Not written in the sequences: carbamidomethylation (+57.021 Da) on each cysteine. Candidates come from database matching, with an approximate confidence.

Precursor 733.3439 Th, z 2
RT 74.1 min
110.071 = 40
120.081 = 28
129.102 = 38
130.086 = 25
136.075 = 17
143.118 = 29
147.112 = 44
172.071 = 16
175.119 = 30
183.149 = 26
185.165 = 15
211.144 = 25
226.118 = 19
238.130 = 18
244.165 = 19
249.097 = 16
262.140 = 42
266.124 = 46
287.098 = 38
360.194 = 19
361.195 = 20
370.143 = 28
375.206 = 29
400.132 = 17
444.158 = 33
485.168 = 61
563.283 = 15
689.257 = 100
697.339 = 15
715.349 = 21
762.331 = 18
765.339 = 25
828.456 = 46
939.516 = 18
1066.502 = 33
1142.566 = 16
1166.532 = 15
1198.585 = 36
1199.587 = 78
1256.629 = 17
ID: GNDLSTISDTSPMK - 0.99
Modifications: none; Formula: C59H100N16O25S; Theoretical neutral mass: 1464.6766 Da; Error: -2.3 ppm; Explained intensity: 22%; Bonds covered: 7 of 13; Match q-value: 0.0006; From protein: Voltage-dependent P/Q-type calcium channel subunit alpha-1A (Cacna1a, P97445); Location: 2061-2074; Protein's organism: Mus musculus; Neutral mass: 1464.673 Da; Stretches of unproven order: G1-N2, S5-I7, S8-D9, T10-S11, P12-M13
Ion assignments:
* 147.112 = y1
* 287.098 = b3
* 129.102 = y1-H2O
* 1066.502 = y10
* 375.206 = y3
* 130.086 = y1-NH3
* 765.339 = y7
* 172.071 = b2
* 563.283 = y5

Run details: Source organism: Mus musculus. Recorded for this sample: genotype: wild type. The proteins had been digested by trypsin. Precursors were fragmented using HCD; instrument: Q Exactive Plus.